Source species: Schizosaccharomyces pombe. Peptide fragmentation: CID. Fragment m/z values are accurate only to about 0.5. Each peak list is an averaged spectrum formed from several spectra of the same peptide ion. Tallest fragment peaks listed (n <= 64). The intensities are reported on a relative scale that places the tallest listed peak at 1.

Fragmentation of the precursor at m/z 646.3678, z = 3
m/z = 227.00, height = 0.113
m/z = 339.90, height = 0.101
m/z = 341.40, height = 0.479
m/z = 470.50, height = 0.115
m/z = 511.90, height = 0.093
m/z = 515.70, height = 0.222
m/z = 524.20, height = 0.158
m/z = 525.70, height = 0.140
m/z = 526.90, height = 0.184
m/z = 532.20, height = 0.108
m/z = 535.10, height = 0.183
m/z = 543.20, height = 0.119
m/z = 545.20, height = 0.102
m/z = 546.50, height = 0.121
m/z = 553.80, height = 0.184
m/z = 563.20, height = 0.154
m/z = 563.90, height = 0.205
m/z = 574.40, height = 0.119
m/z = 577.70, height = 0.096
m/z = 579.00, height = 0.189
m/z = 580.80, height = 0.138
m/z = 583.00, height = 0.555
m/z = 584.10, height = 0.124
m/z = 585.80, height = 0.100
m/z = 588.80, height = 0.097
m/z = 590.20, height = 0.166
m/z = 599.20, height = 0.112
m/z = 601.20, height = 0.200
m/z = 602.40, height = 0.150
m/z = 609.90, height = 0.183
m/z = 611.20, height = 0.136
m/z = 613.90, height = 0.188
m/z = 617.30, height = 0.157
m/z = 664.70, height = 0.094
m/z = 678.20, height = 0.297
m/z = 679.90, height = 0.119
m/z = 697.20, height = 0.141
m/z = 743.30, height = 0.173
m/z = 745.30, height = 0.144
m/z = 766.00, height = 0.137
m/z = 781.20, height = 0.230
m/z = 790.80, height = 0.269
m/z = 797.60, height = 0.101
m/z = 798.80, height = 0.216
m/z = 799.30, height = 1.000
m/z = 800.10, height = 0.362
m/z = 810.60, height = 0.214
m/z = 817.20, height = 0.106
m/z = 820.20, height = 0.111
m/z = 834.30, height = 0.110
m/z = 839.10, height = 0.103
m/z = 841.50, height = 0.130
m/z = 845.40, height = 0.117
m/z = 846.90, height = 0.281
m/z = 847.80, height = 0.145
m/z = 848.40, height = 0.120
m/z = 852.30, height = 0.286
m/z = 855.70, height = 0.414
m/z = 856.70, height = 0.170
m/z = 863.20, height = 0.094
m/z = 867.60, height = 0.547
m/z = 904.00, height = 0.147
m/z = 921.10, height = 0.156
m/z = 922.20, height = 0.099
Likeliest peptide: ILLLQSLASMGNINQPPK
Assignment confidence: 99%
Modified residues: none
Matched intensity: 29%
Bond coverage: 7 of 17
Taxon: Schizosaccharomyces pombe
Annotated peaks:
- 341.40: y3
- 470.50: b9^2+
- 543.20: y10^2+
- 579.00: y11^2+
- 583.00: y5
- 584.10: y5 isotope
- 799.30: y15^2+ or b15^2+
- 855.70: y16^2+
- 867.60: y8